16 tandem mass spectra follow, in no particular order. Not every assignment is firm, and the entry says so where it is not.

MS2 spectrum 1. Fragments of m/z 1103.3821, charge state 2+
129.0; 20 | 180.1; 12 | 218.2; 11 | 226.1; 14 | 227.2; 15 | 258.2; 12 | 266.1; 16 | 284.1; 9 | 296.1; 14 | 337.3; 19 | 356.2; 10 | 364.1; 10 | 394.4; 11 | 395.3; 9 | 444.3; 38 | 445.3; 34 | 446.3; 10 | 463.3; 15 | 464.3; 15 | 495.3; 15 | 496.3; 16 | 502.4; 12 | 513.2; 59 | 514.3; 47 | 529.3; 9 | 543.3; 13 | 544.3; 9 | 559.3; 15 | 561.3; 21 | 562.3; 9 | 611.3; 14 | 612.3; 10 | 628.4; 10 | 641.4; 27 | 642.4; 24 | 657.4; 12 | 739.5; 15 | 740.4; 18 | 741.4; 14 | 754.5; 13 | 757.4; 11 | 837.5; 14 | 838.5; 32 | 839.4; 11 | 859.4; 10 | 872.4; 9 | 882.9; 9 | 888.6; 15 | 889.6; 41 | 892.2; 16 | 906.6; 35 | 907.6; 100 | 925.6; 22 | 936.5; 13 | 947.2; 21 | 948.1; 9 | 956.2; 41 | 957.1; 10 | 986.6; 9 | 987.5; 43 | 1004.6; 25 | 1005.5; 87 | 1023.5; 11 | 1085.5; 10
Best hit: not identified

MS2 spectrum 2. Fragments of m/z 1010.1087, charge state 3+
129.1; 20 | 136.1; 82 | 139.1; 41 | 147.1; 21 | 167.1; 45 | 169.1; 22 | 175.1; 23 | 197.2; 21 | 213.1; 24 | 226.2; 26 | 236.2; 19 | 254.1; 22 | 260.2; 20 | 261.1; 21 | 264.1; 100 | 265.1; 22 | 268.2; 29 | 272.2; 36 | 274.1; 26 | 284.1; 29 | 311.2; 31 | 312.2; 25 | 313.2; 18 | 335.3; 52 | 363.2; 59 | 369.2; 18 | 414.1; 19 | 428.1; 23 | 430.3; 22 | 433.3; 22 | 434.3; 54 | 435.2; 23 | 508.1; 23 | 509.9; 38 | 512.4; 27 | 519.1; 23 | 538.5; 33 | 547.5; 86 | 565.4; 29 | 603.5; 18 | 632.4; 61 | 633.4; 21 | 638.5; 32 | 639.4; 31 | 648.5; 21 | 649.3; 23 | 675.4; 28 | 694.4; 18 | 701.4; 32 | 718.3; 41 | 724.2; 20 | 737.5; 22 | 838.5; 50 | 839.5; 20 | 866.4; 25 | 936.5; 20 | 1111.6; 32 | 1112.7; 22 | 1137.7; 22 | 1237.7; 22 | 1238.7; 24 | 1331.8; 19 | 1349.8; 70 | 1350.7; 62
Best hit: S(+79.97)PPVAMETASTGMAAVPDALDHS(+79.97)PSSTLK
Assignment confidence: 0.80
Could also be: S(+79.97)PPVAMETASTGMAAVPDALDHSPSS(+79.97)TLK (0.05)
Fragment annotation (best match):
mz,ion
147.1,y1
260.2,y2
268.2,y5²⁺
632.4,y6
936.5,y8
129.1,y1-H2O
430.3,y4-H2O
701.4,y7-H3PO4
838.5,y8-H3PO4
1137.7,y11-H3PO4
1349.8,y13-H3PO4
167.1,b2-H3PO4
264.1,b3-H3PO4
363.2,b4-H3PO4
434.3,b5-H3PO4
565.4,b6-H3PO4
694.4,b7-H3PO4
866.4,b9-H3PO4
1111.6,b12-H3PO4
1238.7,b24-H2O²⁺
633.4,y6 13C
839.5,y8-H3PO4 13C
1112.7,b12-H3PO4 13C

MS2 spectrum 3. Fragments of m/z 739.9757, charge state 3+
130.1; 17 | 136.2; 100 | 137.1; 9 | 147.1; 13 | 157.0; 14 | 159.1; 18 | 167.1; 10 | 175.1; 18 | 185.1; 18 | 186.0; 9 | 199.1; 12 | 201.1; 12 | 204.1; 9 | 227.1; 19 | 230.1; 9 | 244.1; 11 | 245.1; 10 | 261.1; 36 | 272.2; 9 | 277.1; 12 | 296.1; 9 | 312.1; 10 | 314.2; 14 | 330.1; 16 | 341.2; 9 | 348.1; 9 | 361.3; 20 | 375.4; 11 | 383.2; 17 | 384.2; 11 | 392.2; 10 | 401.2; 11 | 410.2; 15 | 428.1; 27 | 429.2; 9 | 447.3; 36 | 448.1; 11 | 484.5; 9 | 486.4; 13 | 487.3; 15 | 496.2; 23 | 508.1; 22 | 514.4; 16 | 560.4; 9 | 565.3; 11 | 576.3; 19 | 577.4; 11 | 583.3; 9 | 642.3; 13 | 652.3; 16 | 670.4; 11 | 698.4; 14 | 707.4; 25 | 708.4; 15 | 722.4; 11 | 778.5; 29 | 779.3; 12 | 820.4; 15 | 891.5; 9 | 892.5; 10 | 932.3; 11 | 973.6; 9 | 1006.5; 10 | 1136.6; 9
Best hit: SPESLSS(+79.97)PAM(+15.99)EDLAMEWGGK
Assignment confidence: 0.80
Could also be: SPESLS(+79.97)SPAM(+15.99)EDLAMEWGGK (0.20)
Fragment annotation (best match):
mz,ion
147.1,y1
204.1,y2
261.1,y3
447.3,y4
576.3,y5
707.4,y6
778.5,y7
891.5,y8
1006.5,y9
185.1,b2
314.2,b3
401.2,b4
514.4,b5
130.1,y1-NH3
244.1,y3-NH3
167.1,b2-H2O
296.1,b3-H2O
496.2,b5-H2O
583.3,b6-H2O
670.4,b7-H3PO4
157.0,a2
159.1,W immonium
448.1,y4 13C
708.4,y6 13C
779.3,y7 13C

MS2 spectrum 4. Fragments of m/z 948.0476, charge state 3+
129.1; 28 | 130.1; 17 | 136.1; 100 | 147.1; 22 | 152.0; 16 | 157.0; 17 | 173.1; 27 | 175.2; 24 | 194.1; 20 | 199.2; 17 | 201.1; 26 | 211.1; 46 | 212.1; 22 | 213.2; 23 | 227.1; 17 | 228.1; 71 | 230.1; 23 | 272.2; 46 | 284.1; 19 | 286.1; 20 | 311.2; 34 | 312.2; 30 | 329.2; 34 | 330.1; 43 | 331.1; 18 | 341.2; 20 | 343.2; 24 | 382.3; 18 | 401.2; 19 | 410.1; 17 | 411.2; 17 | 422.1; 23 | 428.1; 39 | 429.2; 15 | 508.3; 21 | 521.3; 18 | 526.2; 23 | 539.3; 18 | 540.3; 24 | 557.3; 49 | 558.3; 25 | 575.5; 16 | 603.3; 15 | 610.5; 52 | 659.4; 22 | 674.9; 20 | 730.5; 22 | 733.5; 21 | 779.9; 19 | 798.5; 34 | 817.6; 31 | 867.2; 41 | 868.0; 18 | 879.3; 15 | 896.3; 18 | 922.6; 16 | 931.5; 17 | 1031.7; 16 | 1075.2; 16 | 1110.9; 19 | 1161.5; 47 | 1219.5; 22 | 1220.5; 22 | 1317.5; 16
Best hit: unknown

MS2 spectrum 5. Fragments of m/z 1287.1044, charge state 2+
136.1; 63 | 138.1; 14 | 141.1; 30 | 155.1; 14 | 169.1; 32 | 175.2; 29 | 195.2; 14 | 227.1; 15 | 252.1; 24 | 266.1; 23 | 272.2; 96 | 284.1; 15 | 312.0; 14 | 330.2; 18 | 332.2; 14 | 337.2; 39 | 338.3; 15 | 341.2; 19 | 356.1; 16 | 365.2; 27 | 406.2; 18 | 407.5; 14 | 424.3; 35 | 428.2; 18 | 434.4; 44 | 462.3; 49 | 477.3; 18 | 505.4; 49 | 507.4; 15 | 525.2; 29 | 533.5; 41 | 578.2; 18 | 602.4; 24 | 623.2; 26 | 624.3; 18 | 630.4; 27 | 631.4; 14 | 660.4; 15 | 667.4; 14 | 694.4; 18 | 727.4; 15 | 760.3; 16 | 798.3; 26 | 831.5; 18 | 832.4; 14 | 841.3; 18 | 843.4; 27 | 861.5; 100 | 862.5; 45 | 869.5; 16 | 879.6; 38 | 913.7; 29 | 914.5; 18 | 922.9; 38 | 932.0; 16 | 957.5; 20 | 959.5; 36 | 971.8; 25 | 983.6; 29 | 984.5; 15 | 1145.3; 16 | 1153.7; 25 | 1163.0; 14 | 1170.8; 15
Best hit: unknown

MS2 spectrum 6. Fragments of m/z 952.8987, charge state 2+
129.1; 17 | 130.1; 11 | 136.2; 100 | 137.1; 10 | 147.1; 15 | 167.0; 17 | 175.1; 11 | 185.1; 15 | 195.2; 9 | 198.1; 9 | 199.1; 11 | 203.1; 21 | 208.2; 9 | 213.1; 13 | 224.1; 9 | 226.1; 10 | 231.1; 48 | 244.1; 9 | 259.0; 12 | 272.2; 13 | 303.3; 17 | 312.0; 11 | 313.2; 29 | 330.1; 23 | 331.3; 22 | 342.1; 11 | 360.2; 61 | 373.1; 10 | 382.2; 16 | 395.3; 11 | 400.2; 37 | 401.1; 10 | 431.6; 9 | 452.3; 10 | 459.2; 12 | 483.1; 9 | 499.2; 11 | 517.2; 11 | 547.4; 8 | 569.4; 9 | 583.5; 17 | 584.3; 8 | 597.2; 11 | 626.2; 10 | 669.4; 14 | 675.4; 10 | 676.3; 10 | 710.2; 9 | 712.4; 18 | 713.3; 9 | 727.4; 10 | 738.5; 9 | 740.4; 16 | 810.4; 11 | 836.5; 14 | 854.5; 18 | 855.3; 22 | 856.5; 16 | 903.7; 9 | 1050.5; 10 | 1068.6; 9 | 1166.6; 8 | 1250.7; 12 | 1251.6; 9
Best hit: TEEVLS(+79.97)PDGSPSKS(+79.97)PSK
Assignment confidence: 0.95
Fragment annotation:
mz,ion
147.1,y1
331.3,y3
626.2,y5
810.4,y7
1166.6,y11
231.1,b2
360.2,b3
459.2,b4
836.5,b7
129.1,y1-H2O
400.2,y4-H3PO4
712.4,y7-H3PO4
1068.6,y11-H3PO4
213.1,b2-H2O
342.1,b3-H2O
738.5,b7-H3PO4
203.1,a2
401.1,y4-H3PO4 13C

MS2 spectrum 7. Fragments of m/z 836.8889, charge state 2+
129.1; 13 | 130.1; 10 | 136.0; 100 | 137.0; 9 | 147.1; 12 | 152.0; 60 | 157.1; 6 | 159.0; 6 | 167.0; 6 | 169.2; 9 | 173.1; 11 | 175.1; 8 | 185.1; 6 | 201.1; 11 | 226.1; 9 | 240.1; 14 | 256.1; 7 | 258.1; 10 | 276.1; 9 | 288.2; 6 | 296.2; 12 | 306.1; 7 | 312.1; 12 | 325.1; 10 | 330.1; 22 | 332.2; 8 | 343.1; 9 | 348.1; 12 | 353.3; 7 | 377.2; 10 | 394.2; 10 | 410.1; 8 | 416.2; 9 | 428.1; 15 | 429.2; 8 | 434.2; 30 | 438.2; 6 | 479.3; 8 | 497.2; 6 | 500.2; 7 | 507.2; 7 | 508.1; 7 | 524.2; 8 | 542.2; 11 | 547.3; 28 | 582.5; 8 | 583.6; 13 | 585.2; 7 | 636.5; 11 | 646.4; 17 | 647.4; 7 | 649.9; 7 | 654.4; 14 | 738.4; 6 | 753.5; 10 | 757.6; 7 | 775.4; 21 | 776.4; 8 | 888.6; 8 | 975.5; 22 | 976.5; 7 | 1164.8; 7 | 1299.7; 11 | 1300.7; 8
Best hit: GS(+79.97)ISSGESIEVLGTEK
Assignment confidence: 0.70
Could also be: GSISS(+79.97)GESIEVLGTEK (0.15); GSIS(+79.97)SGESIEVLGTEK (0.10)
Fragment annotation (best match):
mz,ion
147.1,y1
276.1,y2
377.2,y3
434.2,y4
547.3,y5
646.4,y6
775.4,y7
888.6,y8
975.5,y9
129.1,y1-H2O
258.1,y2-H2O
416.2,y4-H2O
757.6,y7-H2O
479.3,y9-H2O²⁺
240.1,b3-H3PO4
1299.7,b14-H3PO4
647.4,y6 13C
776.4,y7 13C
976.5,y9 13C
1300.7,b14-H3PO4 13C

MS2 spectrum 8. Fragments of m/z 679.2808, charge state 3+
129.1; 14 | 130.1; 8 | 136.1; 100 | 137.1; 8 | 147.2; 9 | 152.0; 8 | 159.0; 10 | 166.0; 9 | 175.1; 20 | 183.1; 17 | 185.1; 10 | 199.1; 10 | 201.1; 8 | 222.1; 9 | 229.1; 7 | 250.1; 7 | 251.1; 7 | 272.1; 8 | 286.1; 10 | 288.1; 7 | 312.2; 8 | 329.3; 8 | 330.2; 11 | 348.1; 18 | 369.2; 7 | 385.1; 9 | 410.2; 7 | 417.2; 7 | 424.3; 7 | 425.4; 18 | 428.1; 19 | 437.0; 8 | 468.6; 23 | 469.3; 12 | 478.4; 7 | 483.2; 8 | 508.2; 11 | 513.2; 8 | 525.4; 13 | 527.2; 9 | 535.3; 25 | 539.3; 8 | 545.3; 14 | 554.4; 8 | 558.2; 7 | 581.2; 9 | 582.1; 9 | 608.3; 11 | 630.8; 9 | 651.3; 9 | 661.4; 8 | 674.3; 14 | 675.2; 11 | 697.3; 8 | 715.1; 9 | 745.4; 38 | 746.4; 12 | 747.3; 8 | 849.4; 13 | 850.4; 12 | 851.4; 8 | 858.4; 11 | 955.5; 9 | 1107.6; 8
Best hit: SPSDS(+79.97)STAST(+79.97)PIAEQIER
Assignment confidence: 0.10
Could also be: SPSDSSTAS(+79.97)T(+79.97)PIAEQIER (0.10); SPSDSS(+79.97)TAST(+79.97)PIAEQIER (0.10); SPSDSST(+79.97)AST(+79.97)PIAEQIER (0.10)
Fragment annotation (best match):
mz,ion
175.1,y1
417.2,y3
545.3,y4
674.3,y5
745.4,y6
858.4,y7
955.5,y8
478.4,y8²⁺
185.1,b2
272.1,b3
527.2,y4-H2O
369.2,b4-H2O
697.3,b14-H3PO4²⁺

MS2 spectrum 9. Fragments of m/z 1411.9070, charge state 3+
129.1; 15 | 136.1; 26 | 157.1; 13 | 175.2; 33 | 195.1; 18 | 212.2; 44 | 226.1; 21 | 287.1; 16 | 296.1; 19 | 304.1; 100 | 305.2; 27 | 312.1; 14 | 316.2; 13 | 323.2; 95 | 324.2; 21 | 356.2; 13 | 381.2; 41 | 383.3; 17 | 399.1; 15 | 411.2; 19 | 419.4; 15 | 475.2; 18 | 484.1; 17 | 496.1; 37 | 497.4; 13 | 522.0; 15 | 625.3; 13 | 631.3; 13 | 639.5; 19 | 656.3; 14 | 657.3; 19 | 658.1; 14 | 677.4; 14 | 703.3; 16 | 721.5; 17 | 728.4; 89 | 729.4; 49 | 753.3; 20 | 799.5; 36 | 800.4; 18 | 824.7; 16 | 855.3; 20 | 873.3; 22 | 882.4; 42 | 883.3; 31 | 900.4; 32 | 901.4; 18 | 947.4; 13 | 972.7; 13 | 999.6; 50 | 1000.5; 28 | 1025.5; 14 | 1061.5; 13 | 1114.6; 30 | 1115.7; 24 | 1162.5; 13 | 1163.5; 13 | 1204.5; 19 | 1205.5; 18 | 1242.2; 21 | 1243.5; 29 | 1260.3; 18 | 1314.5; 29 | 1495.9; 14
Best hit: no reliable match

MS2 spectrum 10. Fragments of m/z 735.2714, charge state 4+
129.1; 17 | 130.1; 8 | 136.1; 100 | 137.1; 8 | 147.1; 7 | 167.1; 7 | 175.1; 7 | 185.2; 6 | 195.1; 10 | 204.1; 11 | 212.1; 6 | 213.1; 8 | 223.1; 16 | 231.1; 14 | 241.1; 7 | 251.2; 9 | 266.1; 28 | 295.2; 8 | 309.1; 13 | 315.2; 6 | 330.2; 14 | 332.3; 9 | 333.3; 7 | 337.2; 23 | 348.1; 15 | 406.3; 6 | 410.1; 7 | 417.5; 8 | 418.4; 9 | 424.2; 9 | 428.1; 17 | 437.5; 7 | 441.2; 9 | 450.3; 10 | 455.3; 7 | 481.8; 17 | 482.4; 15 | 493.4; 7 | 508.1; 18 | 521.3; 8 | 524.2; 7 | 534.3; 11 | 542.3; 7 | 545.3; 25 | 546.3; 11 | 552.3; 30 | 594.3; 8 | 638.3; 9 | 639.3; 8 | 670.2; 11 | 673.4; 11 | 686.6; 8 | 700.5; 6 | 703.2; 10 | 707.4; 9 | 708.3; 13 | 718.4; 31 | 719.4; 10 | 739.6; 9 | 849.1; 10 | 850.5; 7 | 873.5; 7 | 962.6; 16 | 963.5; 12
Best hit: no reliable match

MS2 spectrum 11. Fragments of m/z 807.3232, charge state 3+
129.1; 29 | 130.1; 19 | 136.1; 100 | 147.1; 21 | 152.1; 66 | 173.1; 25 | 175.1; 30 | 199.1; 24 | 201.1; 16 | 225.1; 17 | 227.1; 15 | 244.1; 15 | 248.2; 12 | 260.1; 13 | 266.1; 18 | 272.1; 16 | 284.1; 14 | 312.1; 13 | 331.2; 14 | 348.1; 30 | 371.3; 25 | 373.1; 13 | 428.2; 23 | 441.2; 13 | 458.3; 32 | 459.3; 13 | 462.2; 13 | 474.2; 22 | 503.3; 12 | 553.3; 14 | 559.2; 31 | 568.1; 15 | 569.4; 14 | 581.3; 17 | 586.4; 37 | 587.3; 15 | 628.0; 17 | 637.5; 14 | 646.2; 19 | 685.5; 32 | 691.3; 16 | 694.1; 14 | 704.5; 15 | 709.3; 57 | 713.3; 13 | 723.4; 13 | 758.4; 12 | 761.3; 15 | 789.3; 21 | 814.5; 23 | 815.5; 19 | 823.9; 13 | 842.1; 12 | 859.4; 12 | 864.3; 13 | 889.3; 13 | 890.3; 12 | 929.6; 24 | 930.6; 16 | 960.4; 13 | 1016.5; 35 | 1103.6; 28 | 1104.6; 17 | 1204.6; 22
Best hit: MGS(+79.97)DGESDQASATSSDEVQSPVR
Assignment confidence: 0.70
Could also be: MGSDGES(+79.97)DQASATSSDEVQSPVR (0.20)
Fragment annotation (best match):
mz,ion
175.1,y1
371.3,y3
458.3,y4
586.4,y5
685.5,y6
814.5,y7
1016.5,y9
1103.6,y10
1204.6,y11
569.4,y5-NH3
373.1,b4-H3PO4
559.2,b6-H3PO4
646.2,b7-H3PO4
761.3,b8-H3PO4
889.3,b9-H3PO4
960.4,b10-H3PO4
859.4,b17-H2O²⁺ or b8
459.3,y4 13C
587.3,y5 13C
1104.6,y10 13C

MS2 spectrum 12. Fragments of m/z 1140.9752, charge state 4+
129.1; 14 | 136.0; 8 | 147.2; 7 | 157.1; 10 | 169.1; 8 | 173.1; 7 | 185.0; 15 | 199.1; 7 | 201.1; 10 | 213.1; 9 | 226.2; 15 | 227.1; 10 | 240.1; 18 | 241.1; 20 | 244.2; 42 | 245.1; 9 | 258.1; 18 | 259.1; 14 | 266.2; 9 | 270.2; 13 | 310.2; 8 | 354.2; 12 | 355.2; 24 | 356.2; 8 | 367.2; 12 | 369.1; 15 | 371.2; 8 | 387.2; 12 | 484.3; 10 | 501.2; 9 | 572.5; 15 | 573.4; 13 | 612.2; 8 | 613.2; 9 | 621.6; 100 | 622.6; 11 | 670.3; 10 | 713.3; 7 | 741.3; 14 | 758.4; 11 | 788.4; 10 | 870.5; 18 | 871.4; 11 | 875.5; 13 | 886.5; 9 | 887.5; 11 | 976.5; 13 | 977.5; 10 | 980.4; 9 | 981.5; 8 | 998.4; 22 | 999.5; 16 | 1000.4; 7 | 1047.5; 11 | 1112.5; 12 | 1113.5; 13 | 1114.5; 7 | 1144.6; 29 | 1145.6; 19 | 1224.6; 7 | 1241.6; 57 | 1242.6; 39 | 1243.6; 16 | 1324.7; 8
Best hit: unknown

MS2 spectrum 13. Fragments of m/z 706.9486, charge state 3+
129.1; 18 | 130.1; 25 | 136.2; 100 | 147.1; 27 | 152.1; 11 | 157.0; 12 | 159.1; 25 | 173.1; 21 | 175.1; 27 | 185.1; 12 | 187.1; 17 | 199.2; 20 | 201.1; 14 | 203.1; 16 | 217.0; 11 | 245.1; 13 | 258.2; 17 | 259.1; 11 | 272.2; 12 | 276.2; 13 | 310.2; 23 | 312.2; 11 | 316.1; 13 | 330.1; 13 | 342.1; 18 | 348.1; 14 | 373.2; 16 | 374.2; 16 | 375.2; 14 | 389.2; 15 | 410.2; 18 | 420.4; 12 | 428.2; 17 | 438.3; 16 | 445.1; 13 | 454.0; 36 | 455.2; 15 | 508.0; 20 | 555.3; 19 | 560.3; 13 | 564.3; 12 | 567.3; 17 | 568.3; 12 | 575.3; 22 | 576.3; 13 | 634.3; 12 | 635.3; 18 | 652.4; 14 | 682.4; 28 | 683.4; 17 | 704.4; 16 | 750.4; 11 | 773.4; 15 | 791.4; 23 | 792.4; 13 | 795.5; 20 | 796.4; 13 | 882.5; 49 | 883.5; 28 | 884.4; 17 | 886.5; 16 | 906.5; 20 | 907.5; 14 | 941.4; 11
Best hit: no reliable match

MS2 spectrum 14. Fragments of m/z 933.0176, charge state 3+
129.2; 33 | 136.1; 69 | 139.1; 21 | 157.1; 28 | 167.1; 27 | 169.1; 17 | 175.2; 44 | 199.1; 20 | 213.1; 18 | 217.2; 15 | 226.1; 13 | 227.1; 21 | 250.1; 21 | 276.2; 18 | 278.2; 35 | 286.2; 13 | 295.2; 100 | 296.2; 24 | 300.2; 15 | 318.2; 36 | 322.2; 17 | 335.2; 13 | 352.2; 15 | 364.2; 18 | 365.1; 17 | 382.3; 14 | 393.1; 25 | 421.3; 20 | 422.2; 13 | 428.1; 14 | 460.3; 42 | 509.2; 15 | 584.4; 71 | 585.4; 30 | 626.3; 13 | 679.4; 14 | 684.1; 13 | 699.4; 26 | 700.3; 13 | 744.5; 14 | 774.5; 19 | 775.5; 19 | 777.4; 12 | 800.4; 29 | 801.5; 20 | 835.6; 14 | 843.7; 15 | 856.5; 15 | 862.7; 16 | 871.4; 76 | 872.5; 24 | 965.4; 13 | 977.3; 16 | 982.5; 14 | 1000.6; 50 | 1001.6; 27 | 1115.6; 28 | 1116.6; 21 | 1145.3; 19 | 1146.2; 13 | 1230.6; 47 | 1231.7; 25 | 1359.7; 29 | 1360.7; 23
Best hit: S(+79.97)PQGSSESTS(+79.97)SDKEDDEATDYVFR
Assignment confidence: 0.30
Could also be: S(+79.97)PQGSSESTSS(+79.97)DKEDDEATDYVFR (0.20); S(+79.97)PQGSSES(+79.97)TSSDKEDDEATDYVFR (0.20); S(+79.97)PQGSSEST(+79.97)SSDKEDDEATDYVFR (0.15)
Fragment annotation (best match):
mz,ion
175.2,y1
322.2,y2
421.3,y3
584.4,y4
699.4,y5
800.4,y6
871.4,y7
1000.6,y8
1115.6,y9
1230.6,y10
1359.7,y11
744.5,y12²⁺
393.1,b3
982.5,y8-H2O
167.1,b2-H3PO4
295.2,b3-H3PO4
352.2,b4-H3PO4
775.5,b14-H2O²⁺
136.1,Y immonium
585.4,y4 13C
700.3,y5 13C
801.5,y6 13C
872.5,y7 13C
1001.6,y8 13C
1116.6,y9 13C
1231.7,y10 13C
1360.7,y11 13C

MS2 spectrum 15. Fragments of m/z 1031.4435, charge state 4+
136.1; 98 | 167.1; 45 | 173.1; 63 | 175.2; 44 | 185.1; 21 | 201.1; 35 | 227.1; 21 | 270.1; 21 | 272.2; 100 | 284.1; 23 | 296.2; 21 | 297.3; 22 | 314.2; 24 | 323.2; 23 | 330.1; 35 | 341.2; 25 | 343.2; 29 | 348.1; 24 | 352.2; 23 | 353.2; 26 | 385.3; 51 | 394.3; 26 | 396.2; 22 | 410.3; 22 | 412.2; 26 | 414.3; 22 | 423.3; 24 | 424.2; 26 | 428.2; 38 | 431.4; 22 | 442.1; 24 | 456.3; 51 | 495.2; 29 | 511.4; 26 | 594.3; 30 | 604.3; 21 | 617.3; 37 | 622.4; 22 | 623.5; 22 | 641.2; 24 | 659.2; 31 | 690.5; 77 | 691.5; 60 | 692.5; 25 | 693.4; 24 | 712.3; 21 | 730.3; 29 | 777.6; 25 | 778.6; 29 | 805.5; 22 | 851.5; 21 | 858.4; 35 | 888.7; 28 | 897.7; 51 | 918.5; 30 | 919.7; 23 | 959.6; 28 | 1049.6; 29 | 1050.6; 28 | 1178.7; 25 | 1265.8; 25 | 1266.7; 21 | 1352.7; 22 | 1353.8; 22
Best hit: no reliable match

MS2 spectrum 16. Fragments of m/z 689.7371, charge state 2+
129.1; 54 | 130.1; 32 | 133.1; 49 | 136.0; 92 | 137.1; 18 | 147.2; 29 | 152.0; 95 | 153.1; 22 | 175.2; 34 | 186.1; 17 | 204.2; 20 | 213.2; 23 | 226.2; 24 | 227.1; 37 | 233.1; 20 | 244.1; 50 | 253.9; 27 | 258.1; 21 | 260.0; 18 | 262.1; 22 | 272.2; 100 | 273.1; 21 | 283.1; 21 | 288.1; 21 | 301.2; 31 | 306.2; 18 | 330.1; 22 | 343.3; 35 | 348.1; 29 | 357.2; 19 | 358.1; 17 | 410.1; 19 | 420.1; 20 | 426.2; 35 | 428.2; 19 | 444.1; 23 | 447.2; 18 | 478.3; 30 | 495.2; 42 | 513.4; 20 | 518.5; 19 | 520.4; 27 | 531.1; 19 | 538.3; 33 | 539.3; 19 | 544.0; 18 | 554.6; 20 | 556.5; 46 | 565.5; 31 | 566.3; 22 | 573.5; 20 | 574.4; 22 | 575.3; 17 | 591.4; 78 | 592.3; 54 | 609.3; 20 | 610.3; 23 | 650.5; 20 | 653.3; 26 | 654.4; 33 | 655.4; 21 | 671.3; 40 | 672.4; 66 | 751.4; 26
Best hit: DQGNDS(+79.97)AS(+79.97)TAPR
Assignment confidence: 0.70
Could also be: DQGNDS(+79.97)AST(+79.97)APR (0.25)
Fragment annotation (best match):
mz,ion
175.2,y1
272.2,y2
343.3,y3
244.1,b2
301.2,b3
513.4,y5-H3PO4
751.4,y7-H3PO4
226.2,b2-H2O
227.1,b2-NH3
283.1,b3-H2O

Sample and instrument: Sample origin: Mus musculus. Data acquired on Orbitrap Fusion Lumos. MS2 resolution: low (0.5 m/z tolerance).